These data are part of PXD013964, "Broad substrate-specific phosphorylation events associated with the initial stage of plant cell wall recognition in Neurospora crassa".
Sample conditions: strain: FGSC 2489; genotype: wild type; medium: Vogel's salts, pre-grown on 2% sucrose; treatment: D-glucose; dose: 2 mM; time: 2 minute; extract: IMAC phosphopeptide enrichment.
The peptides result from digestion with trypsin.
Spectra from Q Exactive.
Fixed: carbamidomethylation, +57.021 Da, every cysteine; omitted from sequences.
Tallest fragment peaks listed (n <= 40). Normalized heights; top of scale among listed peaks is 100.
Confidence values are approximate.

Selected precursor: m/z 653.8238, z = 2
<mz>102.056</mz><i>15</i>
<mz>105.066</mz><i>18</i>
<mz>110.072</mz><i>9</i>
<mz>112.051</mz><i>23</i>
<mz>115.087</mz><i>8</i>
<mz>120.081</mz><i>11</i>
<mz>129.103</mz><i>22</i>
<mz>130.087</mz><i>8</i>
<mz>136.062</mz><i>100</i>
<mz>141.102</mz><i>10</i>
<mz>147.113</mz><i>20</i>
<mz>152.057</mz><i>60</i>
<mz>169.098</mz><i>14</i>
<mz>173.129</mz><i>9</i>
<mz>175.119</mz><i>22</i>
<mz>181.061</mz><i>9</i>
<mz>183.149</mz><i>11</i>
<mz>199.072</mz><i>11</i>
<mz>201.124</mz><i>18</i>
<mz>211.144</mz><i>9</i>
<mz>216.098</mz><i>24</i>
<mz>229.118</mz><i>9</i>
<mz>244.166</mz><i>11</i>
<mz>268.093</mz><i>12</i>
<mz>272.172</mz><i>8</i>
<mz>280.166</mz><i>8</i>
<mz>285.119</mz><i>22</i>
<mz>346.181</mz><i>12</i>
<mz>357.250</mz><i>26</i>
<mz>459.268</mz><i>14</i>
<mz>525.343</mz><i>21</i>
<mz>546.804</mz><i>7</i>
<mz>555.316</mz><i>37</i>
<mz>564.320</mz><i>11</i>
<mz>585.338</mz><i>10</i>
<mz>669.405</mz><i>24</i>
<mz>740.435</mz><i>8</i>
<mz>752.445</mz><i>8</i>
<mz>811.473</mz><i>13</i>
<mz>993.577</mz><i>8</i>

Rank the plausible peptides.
{"SQS(ph)LANTPAPIK": "99%"}

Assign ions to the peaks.
147.113 [y1], 357.250 [y3], 525.343 [y5], 740.435 [y7], 811.473 [y8], 216.098 [b2], 129.103 [y1-H2O], 130.087 [y1-NH3], 993.577 [y10-H3PO4], 199.072 [b2-NH3], 285.119 [b3-H3PO4]

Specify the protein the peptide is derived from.
DUF7603 domain-containing protein (NCU02049, Q7SF29), residues 148 to 159.